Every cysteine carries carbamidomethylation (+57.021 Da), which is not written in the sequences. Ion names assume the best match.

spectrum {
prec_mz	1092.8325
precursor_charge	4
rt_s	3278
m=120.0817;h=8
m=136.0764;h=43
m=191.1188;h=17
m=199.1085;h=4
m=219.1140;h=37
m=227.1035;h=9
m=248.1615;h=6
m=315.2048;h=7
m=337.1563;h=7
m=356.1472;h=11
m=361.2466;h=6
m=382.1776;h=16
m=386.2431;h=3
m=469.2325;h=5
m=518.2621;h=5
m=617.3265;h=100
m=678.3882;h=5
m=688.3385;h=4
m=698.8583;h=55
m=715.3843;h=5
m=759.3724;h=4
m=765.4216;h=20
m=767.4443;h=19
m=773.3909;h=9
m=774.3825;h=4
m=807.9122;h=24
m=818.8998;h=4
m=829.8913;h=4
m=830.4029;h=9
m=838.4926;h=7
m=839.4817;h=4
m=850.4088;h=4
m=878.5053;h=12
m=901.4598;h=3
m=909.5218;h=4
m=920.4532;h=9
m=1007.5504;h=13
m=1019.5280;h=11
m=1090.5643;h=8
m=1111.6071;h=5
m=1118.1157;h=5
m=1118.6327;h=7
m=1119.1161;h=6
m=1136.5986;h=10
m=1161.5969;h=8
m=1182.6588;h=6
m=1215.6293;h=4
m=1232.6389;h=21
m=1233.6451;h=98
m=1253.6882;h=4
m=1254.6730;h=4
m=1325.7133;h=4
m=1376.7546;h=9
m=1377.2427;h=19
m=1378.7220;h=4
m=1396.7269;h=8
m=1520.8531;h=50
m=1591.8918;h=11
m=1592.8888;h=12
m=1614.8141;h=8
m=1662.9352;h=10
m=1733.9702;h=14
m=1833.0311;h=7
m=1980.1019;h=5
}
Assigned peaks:
120.08,imm(F)
136.08,imm(Y)
191.12,internal AF-CO
199.11,internal PE-CO
219.11,internal AF
227.10,internal PE
248.16,y2
356.15,internal PEE
361.25,y3
382.18,internal AFY
469.23,internal PEEI
617.33,y11++
678.39,y6
698.86,y12++
765.42,y7
807.91,y14++
878.51,y8
1007.55,y9
1136.60,y10
1215.63,y11-H2O
1233.65,y11
1614.81,y14
Sequence: [Acetyl]-LWPFQVINEGGKPKVLVSYKGENKAFYPEEISSMVLTK
Estimated probability: 90%
Modified residues: acetylation on the N-terminus
Formula: C204H315N47O57S
Calculated monoisotopic mass: 4367.2916 Da
Mass error: +2.1 ppm
Intensity explained: 59%
Backbone bonds with an ion: 10 of 37
Species: Homo sapiens
Order not shown by the fragments: L1-K24, A25-F26, S33-V35, T37-K38

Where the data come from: The sample under study is from Homo sapiens. Digestion protease: trypsin. Fragmentation = HCD.